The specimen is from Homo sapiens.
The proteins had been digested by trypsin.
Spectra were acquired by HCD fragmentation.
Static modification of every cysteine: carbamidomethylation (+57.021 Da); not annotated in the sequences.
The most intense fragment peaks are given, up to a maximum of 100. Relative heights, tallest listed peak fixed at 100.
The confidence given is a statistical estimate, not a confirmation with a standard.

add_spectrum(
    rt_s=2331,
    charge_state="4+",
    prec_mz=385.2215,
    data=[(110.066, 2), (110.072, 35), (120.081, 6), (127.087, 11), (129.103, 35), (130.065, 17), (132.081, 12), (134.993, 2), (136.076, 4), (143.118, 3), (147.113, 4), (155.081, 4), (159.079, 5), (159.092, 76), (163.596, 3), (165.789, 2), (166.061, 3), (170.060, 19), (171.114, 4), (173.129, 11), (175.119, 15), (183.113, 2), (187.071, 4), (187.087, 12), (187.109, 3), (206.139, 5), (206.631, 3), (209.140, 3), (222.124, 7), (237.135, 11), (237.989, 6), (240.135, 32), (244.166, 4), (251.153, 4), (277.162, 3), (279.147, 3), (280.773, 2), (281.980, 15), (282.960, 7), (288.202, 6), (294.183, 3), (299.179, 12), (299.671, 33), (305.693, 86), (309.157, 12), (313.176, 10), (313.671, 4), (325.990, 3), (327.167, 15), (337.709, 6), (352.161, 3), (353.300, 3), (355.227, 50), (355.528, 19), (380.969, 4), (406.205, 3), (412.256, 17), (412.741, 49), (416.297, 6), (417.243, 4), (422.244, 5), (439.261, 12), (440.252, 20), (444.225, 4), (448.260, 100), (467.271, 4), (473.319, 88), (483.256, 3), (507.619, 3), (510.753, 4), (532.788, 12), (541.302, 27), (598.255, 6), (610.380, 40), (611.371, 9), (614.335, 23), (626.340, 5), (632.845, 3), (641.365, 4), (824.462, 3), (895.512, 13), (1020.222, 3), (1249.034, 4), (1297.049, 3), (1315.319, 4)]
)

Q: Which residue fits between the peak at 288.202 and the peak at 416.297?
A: The separation is 128.095, consistent with lysine (K) at residue mass 128.095.

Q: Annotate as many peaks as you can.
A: y1 +R at 175.119, y2 +L at 288.202, y3 +K at 416.297, y4 +G at 473.319, y5 +H at 610.380, y5++ at 305.693, y6++ +V at 355.227, y7++ +D at 412.741, y8 +A at 895.512, y8++ at 448.260, y8+++ at 299.179, y9++ +W at 541.302, y9-NH3++ at 532.788, y11-NH3++ at 632.845, b2-NH3 at 240.135, b2-H2O++ at 120.081, b3-NH3 at 327.167, b3-H2O++ at 163.596, b4-NH3 at 440.252, b5-H2O++ at 313.176, b5-NH3++ at 313.671, b7-H2O++ at 406.205, parent-NH3++++ at 380.969, internal AD at 187.071, internal VH-CO at 209.140, internal VH at 237.135, internal DVH at 352.161, H immonium at 110.072, W immonium at 159.092

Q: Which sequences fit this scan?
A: QKSLWADVHGKLR - 0.99

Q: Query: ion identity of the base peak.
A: The identity of the m/z 448.260 peak is y8++: the last 8 residues (ADVHGKLR), charge 2+.

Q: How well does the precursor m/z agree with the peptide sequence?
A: Theoretical m/z = 385.2204, thus error = +2.9 ppm.

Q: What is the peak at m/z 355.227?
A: m/z 355.227 = y6++; the last 6 residues (VHGKLR), charge 2+.

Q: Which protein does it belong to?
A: T-complex protein 10A homolog 1 (TCP10L, Q8TDR4), residues 64 to 76.